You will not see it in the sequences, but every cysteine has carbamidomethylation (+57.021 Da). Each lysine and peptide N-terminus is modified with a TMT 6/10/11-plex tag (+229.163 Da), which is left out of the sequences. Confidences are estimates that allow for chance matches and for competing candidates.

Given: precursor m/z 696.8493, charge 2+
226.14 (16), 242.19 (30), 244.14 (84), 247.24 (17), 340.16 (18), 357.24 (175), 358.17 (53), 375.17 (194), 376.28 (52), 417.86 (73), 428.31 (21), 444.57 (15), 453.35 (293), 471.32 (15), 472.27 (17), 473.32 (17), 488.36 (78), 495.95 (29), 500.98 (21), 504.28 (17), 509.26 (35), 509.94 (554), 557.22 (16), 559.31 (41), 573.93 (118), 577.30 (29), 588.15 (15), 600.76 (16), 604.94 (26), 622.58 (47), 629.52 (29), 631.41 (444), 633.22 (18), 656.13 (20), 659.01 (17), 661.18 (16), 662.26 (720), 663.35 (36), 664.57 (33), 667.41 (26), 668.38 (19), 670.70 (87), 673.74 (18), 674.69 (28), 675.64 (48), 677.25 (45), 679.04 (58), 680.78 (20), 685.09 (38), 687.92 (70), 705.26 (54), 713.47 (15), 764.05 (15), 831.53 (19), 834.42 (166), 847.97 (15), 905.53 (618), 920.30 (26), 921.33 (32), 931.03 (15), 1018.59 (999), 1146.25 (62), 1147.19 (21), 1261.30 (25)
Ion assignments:
  375.17 y3
  488.36 y4
  577.30 b3
  705.26 b4
  834.42 b5
  905.53 b6
  1018.59 b7
  357.24 y3-H2O
  677.25 a4
  687.92 parent-H2O++
  376.28 y3 13C
Peptide candidates:
- MTDQEAIQDL (prob. 0.99)
Mods: only the fixed ones
Molecular formula: C55[13C]4H98N13[15N]O22S
Precursor error: +2.5 ppm
Backbone bonds with an ion: 5 of 9
Source protein: Nucleophosmin (NPM1, P06748)
Position in protein: 278-287
Species: Homo sapiens
Measured neutral mass: 1391.684 Da
Order not shown by the fragments: M1-D3, Q8-L10

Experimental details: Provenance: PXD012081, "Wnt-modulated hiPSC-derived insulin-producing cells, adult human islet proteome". Sample source (organism): Homo sapiens. enzyme=trypsin. Acquisition: CID on Orbitrap Fusion. Fragments were measured at unit resolution, so match them within 0.5 m/z.